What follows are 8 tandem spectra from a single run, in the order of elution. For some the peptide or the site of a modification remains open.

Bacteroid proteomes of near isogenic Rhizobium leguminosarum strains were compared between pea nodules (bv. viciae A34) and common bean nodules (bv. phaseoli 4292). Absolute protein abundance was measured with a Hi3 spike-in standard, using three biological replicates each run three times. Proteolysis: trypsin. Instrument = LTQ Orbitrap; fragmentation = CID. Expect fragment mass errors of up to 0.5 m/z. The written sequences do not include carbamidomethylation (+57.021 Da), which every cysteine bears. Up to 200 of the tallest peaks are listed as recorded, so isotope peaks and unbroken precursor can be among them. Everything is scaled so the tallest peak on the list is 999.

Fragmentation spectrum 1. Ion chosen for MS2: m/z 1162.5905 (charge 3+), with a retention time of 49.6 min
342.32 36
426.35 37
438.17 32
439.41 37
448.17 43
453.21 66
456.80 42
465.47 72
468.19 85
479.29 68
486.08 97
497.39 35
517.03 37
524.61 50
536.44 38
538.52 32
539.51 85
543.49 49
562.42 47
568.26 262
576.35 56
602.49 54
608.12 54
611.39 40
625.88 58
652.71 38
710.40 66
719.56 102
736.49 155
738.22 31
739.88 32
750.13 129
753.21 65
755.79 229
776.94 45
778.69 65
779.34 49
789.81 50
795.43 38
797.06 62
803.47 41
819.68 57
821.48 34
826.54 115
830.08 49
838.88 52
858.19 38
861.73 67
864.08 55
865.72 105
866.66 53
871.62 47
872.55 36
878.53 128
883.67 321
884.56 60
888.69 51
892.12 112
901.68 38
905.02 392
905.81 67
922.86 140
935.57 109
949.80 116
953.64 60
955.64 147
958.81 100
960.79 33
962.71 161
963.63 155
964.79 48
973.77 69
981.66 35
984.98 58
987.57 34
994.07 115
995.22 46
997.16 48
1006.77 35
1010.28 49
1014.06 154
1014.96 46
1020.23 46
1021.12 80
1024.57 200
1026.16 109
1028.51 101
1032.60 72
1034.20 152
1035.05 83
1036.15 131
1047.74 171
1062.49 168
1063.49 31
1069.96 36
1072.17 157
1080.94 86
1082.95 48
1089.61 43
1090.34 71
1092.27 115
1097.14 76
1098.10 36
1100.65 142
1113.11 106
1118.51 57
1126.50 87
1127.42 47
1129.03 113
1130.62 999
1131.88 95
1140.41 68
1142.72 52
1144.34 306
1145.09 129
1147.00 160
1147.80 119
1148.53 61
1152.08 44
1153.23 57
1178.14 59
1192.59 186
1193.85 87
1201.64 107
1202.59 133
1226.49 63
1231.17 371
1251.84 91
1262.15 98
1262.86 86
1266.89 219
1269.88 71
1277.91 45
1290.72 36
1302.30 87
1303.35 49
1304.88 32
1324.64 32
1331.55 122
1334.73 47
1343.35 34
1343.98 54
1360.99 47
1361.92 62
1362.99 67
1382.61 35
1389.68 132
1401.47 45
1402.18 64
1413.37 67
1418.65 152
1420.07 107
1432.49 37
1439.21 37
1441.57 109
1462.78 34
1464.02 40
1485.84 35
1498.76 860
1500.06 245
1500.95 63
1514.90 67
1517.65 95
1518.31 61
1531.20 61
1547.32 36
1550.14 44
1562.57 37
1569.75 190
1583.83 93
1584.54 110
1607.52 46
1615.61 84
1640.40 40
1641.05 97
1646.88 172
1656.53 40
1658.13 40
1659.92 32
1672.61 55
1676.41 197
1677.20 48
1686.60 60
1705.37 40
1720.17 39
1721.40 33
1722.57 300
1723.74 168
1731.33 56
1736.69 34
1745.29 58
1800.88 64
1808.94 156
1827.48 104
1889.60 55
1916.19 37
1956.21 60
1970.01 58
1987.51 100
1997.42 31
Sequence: ADGAAAPKAEAAPAPAQSTPAAAPVTAPAPASVSSDGSR selected as M+1 (confident)
Explained peaks:
y12 1130.62
y16 1498.76
y20²⁺ 905.02
y27²⁺ 1231.17
y28²⁺ 1266.89
b12 1024.57
y17 1569.75
b14 1192.59
b38-H2O²⁺ 1646.88
y25²⁺ 1147.00
y20 1808.94
y21²⁺ 955.64
b21²⁺ 922.86
b32²⁺ 1389.68
y16²⁺ 750.13
b20-H2O²⁺ 878.53
b25²⁺ 1092.27
b23²⁺ 994.07
y13 1201.64
b22²⁺ 958.81
b29²⁺ 1262.15
b36²⁺ 1583.83
y33²⁺ 1514.90
y31²⁺ 1402.18
b27²⁺ 1178.14
b33²⁺ 1439.21

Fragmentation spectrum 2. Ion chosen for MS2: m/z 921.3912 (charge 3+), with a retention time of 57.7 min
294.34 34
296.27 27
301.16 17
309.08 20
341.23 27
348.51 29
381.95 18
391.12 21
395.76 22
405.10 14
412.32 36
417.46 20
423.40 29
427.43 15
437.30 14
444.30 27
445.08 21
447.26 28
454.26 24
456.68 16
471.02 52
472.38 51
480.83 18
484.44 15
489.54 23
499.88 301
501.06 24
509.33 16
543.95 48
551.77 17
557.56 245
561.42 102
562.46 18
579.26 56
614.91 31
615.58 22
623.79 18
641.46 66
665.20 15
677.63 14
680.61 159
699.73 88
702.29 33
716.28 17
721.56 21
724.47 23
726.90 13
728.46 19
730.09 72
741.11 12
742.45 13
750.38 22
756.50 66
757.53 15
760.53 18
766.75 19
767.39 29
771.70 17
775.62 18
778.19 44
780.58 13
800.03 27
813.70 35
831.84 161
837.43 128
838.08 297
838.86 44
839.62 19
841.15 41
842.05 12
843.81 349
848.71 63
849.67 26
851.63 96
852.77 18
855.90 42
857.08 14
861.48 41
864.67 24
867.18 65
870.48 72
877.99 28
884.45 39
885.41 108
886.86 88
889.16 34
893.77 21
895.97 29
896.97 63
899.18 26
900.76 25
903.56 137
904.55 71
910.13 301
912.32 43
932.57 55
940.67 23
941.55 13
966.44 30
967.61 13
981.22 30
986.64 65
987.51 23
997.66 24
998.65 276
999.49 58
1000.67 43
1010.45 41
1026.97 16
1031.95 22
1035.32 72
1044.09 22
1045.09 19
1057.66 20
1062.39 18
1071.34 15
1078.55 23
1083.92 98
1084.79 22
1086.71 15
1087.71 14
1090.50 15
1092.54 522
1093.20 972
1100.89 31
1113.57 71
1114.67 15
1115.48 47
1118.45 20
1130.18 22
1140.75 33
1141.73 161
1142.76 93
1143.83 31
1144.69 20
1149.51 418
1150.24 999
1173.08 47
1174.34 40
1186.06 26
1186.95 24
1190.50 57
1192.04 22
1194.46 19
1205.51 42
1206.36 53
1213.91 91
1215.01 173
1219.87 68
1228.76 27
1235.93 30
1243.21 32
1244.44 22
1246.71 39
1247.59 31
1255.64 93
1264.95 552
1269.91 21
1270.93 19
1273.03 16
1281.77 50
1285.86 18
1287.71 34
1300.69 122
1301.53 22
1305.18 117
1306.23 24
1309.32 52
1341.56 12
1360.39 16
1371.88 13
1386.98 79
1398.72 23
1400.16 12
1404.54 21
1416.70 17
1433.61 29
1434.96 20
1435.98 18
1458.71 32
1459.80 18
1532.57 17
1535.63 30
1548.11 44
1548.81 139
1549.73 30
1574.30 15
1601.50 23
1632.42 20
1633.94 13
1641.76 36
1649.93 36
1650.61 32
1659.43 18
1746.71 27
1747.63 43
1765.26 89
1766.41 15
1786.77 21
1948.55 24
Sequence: YATENPDEAAEIVMDN[Deamidated]GGQDDNHQK (fairly confident)
Explained peaks:
y23²⁺ 1264.95
y20²⁺ 1092.54
y21²⁺ 1149.51
y23³⁺ 843.81
y9²⁺ 499.88
y9 998.65
y10²⁺ 557.56
y12²⁺ 680.61
y23-H2O³⁺ 837.43
y20-NH3²⁺ or y20-H2O²⁺ 1083.92
y23-H2O²⁺ 1255.64
y22²⁺ 1213.91
y16²⁺ 886.86
y10 1113.57
y9+i 999.49
b5 579.26
y7 884.45
y3 412.32
y13 1458.71
y19²⁺ 1044.09
y13+i 1459.80
y10+i 1114.67

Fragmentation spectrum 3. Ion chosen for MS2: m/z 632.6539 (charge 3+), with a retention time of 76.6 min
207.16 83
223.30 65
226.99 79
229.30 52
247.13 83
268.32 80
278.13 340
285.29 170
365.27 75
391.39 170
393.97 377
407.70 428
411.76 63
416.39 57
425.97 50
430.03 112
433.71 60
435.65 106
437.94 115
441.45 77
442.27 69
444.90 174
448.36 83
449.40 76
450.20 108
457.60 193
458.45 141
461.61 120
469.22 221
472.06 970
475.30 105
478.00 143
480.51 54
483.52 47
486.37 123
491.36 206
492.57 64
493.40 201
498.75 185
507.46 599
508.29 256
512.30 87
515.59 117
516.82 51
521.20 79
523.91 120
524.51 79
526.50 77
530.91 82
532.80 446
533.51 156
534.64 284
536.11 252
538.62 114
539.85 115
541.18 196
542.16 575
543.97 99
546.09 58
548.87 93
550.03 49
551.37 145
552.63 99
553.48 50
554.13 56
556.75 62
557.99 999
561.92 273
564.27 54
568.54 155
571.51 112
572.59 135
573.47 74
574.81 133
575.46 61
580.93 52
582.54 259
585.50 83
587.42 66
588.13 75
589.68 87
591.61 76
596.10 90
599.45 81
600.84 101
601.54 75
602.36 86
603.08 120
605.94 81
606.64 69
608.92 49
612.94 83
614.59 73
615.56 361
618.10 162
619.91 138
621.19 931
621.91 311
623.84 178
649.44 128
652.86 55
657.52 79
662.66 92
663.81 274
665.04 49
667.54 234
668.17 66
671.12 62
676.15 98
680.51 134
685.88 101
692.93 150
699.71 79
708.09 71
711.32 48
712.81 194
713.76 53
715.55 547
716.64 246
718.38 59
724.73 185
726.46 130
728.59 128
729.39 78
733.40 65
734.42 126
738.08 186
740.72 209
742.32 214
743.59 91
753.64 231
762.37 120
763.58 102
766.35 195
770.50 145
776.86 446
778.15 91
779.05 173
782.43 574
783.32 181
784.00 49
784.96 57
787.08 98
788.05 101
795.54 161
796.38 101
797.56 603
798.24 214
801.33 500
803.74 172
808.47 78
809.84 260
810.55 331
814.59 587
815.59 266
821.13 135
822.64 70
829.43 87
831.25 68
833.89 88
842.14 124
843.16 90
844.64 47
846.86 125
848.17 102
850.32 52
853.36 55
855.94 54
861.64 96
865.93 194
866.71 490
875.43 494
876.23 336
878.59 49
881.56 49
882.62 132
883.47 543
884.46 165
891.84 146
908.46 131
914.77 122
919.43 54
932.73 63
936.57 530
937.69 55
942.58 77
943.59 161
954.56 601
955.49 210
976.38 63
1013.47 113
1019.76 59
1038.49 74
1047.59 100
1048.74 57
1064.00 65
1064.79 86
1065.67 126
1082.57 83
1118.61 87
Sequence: FHYPLGVQATDEFLMK (confident)
Explained peaks:
b10²⁺ 557.99
b8²⁺ 472.06
y8 954.56
b9²⁺ 507.46
b7 814.59
y9²⁺ 542.16
y6 782.43
b6 715.55
y7 883.47
b15²⁺ or y15²⁺ 875.43
b7²⁺ 407.70
b11²⁺ 615.56
y2 278.13
b7+i 815.59
b6+i 716.64
b13²⁺ 753.64
y8+i 955.49
y6+i 783.32
y3 391.39
b2 285.29
y7+i 884.46
y8²⁺ 478.00
y11²⁺ 619.91
b9 1013.47
y9 1082.57
b3 448.36
b8 942.58

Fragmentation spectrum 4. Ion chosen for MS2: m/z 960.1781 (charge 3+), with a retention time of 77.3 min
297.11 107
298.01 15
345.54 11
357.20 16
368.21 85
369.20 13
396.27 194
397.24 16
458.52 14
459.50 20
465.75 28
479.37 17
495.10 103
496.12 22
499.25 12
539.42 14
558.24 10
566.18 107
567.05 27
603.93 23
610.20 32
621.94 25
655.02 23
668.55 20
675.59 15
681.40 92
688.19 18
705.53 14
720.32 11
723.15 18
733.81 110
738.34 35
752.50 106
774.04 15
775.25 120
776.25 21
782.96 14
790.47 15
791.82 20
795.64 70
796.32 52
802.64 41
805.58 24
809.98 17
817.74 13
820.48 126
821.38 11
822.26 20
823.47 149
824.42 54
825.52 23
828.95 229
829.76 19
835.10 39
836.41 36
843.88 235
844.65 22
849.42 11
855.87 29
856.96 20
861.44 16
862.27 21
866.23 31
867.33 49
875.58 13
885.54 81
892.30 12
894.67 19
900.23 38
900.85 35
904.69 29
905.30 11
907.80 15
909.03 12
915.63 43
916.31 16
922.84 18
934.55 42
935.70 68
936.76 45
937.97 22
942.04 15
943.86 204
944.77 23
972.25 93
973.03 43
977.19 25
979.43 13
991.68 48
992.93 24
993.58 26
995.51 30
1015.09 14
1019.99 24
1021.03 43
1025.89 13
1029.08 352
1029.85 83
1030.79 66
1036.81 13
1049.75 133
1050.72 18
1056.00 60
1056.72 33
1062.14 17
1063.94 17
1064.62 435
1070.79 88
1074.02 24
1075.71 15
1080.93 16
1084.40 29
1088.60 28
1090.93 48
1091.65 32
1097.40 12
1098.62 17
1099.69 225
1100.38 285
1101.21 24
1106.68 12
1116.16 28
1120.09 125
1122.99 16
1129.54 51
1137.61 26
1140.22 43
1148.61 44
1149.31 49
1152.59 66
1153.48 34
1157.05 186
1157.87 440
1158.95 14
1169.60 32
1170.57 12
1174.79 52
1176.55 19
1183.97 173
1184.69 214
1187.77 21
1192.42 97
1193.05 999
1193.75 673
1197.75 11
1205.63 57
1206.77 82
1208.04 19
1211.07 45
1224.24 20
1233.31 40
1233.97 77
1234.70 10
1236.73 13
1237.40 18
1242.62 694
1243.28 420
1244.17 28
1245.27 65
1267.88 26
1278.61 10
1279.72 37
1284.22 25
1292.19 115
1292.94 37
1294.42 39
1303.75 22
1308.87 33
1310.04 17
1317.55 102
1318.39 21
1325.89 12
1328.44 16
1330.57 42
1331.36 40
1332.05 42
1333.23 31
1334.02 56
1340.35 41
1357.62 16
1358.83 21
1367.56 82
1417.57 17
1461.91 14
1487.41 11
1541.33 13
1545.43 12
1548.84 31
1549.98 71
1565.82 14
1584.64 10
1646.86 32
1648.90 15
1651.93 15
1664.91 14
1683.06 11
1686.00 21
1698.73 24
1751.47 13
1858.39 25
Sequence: AN[Ammonia-loss]GAVVADAALGSIHSQKGVNDSQFLVVK (leaning)
Explained peaks:
y23²⁺ 1193.05
y24²⁺ 1242.62
b14 1193.75
y15²⁺ 843.88
y21²⁺ 1099.69
y17²⁺ 943.86
b5 396.27
y22²⁺ 1157.05
y23-H2O²⁺ 1183.97
b10 823.47
y9 1049.75
y7 820.48
y14²⁺ 775.25
y25²⁺ 1292.19
y21³⁺ or y6 733.81
b4 297.11
b7 566.18
b9 752.50
b6 495.10
b27²⁺ 1317.55
y18²⁺ 972.25
b8 681.40
a5 368.21
y26³⁺ 885.54
y8 935.70
y11 1205.63
b10+i 824.42
y8+i 936.76
b20²⁺ 915.63
y16²⁺ 900.23
y14 1548.84
b7+i 567.05
b12 993.58
b26²⁺ 1267.88
b24²⁺ 1137.61
b6+i 496.12
y15 1686.00
y9+i 1050.72
b5+i 397.24
y7+i 821.38

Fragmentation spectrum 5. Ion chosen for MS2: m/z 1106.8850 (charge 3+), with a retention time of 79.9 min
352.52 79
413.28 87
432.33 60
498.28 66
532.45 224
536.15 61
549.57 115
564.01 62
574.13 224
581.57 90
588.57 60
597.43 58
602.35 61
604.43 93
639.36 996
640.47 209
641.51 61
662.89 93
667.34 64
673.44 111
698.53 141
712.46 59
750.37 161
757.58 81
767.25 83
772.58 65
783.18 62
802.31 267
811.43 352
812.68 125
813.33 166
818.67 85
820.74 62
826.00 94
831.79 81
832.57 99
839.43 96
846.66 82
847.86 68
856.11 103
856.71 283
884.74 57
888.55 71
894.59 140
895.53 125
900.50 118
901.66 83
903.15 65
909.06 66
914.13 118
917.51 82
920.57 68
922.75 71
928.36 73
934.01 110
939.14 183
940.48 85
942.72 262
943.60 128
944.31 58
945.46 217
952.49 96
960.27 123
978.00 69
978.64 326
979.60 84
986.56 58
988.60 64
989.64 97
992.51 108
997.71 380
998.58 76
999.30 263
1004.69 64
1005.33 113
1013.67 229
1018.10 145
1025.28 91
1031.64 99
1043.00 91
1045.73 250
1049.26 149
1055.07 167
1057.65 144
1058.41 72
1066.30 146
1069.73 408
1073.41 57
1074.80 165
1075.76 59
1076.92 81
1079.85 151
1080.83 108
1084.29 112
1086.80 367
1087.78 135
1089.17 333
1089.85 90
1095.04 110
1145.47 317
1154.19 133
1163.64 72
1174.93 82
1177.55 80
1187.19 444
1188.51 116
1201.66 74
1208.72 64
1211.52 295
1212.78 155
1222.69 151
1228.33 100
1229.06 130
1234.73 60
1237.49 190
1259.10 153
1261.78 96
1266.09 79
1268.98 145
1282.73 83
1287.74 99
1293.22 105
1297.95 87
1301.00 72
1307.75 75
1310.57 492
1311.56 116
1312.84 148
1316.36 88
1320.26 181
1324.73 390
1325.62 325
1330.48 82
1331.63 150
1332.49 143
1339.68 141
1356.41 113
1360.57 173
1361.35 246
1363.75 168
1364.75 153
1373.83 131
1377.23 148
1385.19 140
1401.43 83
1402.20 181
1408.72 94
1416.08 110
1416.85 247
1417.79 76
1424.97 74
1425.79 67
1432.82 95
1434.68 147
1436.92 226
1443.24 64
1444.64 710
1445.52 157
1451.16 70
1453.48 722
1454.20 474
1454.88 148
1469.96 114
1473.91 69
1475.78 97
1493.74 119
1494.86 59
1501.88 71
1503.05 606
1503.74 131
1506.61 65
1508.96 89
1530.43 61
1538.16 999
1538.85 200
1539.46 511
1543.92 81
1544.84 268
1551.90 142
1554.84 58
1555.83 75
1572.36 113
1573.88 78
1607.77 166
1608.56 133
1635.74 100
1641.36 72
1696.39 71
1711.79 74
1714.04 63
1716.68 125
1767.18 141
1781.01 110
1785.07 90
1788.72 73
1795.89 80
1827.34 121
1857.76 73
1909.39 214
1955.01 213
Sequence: NKAVGQTFVEAFAAGDCQVILTSVGDHGNVGR selected as M+1 (fairly confident)
Explained peaks:
y30²⁺ 1538.16
y6 639.36
y28²⁺ 1453.48
y29²⁺ 1503.05
y25²⁺ 1310.57
y23²⁺ 1187.19
y13 1324.73
b19²⁺ or y10 997.71
y21²⁺ 1086.80
y8 811.43
y13+i 1325.62
b11 1145.47
y12 1211.52
y16²⁺ 856.71
y18²⁺ 942.72
y20²⁺ 1013.67
b9 945.46
y19 1955.01
y6+i 640.47
b13 1363.75
b13+i 1364.75
b14 1434.68
y15 1551.90
y17²⁺ 914.13
b31²⁺ 1572.36
b27²⁺ 1408.72
b4 413.28
b25²⁺ 1282.73
b30²⁺ 1543.92
y13-NH3 1307.75
y16 1711.79
y27²⁺ 1424.97
y19²⁺ 978.00
y14²⁺ 712.46

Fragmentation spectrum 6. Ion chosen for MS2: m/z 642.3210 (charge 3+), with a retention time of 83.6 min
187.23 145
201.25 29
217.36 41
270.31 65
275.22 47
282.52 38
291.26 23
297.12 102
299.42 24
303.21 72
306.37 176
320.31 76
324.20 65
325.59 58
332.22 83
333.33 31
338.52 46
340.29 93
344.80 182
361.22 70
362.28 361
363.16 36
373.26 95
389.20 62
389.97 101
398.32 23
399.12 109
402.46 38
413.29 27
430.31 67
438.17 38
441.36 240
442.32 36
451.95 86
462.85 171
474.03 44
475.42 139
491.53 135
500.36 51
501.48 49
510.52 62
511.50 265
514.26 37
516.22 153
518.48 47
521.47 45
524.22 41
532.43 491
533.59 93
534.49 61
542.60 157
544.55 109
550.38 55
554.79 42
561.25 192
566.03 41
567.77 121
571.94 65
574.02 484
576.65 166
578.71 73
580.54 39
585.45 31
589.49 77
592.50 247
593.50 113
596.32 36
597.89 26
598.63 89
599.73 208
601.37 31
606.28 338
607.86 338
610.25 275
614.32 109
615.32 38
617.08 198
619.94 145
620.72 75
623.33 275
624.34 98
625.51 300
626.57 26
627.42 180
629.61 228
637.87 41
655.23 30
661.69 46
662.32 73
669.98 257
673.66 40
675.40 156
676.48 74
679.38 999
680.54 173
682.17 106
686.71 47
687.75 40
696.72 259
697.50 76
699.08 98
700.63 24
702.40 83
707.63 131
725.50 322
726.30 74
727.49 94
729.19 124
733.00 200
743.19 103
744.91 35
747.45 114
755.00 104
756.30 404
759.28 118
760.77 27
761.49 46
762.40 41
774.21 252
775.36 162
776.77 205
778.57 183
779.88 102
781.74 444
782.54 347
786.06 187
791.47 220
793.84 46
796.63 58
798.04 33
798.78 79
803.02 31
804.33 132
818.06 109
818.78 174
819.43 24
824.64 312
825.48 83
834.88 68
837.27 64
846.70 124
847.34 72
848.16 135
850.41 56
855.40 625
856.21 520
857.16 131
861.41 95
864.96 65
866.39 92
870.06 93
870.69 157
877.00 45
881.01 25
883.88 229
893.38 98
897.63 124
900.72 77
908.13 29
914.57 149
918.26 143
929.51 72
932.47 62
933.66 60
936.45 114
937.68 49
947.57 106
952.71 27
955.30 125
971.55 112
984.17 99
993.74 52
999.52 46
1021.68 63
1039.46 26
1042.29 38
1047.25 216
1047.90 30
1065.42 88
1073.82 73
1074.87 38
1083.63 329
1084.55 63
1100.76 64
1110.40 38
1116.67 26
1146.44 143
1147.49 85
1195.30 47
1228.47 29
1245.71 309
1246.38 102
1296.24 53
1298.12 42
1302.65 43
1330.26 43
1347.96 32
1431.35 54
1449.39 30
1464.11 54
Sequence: TLEEAMEGADVVFGLSQK selected as M+1 (confident)
Explained peaks:
y6 679.38
y16²⁺ 855.40
y5 532.43
b11²⁺ 574.02
b15²⁺ 781.74
y3 362.28
b14²⁺ 725.50
b12 1245.71
y12²⁺ 625.51
b12²⁺ 623.33
y11²⁺ 561.25
y7 778.57
y6+i 680.54
b6 675.40
a2 187.23
b11 1146.44
y4 475.42
b7 804.33
y7²⁺ 389.97
b8 861.41
y5+i 533.59
b11+i 1147.49
b6+i 676.48
b9 932.47
y2 275.22
y3+i 363.16

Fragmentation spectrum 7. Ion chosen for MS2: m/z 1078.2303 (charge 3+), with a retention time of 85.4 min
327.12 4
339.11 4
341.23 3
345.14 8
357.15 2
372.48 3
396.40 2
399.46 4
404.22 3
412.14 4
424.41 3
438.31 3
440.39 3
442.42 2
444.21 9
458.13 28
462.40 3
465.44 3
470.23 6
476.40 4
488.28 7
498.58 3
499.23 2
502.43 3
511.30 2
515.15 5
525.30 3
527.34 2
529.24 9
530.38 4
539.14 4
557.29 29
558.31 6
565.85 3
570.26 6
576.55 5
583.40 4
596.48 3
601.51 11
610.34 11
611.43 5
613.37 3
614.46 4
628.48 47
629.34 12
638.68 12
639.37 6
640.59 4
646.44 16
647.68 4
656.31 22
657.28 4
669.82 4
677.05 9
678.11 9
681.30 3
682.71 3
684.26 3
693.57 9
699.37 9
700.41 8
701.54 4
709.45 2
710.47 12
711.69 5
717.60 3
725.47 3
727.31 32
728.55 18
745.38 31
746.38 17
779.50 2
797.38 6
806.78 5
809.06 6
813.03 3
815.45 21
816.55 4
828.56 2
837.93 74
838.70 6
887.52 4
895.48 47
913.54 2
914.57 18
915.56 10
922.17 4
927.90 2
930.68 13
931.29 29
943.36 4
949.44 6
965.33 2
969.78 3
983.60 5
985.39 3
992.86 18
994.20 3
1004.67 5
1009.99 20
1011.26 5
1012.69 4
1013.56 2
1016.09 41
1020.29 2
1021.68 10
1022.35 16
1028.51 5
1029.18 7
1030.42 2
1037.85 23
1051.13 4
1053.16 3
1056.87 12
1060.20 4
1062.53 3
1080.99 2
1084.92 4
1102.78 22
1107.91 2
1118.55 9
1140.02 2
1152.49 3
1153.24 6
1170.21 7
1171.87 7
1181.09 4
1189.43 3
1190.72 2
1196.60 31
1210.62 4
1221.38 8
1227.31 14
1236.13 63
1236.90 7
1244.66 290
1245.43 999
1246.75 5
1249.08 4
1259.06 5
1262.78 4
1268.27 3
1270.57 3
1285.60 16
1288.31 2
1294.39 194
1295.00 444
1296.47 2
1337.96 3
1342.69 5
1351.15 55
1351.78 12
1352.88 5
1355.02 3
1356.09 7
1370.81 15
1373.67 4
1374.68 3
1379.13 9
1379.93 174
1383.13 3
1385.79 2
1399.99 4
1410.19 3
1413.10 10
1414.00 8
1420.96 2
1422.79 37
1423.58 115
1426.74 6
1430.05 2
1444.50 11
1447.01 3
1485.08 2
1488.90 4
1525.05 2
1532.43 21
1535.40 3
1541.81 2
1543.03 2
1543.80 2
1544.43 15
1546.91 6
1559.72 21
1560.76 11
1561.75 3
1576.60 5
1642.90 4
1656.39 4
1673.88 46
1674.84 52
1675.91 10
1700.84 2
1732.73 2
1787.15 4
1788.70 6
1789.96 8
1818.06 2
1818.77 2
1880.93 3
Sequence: VASMSGIVPSTETIAN[Deamidated]GTYPVSRPLFFYVK (leaning)
Explained peaks:
y22²⁺ 1244.66
y23²⁺ 1294.39
y24²⁺ 1351.15
y14+i 1674.84
y14 1673.88
y26²⁺ 1422.79
b8-H2O 727.31
b8 745.38
y21²⁺ 1196.60
b5-H2O 458.13
y18²⁺ 1037.85
b16 1559.72
b8+i 746.38
b16+i 1560.76

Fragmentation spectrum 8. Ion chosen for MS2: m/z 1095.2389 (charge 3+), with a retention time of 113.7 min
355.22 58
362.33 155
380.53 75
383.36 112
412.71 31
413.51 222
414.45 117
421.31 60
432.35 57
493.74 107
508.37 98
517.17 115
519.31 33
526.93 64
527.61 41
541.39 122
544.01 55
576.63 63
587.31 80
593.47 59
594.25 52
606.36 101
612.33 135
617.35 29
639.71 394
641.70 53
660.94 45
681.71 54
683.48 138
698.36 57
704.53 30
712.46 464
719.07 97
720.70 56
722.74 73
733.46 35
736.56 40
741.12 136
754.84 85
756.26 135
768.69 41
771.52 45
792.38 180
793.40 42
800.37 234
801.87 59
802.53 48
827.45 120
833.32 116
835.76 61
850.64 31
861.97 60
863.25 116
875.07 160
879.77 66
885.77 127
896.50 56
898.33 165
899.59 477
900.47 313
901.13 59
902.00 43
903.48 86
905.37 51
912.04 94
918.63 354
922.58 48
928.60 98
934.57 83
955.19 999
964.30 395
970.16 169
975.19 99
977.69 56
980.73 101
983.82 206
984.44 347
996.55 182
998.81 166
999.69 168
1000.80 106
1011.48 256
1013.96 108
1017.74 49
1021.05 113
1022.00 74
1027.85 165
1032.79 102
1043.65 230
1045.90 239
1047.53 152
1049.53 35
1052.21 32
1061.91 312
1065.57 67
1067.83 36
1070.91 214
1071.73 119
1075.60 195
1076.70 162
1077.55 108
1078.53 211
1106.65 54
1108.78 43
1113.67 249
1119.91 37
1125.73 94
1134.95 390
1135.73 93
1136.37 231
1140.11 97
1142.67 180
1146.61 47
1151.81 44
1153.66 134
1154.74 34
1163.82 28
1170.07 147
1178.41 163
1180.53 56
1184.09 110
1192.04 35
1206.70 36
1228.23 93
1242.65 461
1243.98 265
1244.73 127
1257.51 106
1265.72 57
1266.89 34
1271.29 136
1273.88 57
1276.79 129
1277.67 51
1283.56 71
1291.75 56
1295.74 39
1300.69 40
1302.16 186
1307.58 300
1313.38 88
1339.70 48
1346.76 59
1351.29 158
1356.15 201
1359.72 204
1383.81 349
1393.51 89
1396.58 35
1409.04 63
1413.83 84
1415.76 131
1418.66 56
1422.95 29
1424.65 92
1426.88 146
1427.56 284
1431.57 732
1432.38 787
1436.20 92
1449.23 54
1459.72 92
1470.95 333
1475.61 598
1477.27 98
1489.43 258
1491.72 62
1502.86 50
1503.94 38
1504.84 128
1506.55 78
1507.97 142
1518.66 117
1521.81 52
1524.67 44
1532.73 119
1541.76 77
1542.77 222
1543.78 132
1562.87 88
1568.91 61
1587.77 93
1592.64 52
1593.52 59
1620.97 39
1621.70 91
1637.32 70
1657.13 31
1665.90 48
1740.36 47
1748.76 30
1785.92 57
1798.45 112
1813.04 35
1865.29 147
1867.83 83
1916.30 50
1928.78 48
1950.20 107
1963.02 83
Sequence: GYLSPYFVTN[Deamidated]PEKMIADLEDVFILLHEK selected as M+1 (leaning); GYLSPYFVTNPEKMIADLEDVFILLHEK selected as M+2 (doubtful)
Either deamidation, or the instrument picked a heavier isotope.
Explained peaks, taking the likeliest candidate:
y24³⁺ 955.19
y24²⁺ 1431.57
y25²⁺ 1475.61
y7 899.59
y10 1242.65
b17²⁺ 964.30
y5 639.71
y12 1470.95
y7+i 900.47
y9 1113.67
y18²⁺ 1070.91
y22²⁺ 1302.16
y8 998.81
b25-H2O²⁺ 1426.88
b18²⁺ 1021.05
y8-H2O 980.73
y4-H2O 508.37
y21²⁺ 1228.23
y13 1541.76
b27²⁺ 1568.91
b4 421.31
y15 1785.92
b16 1813.04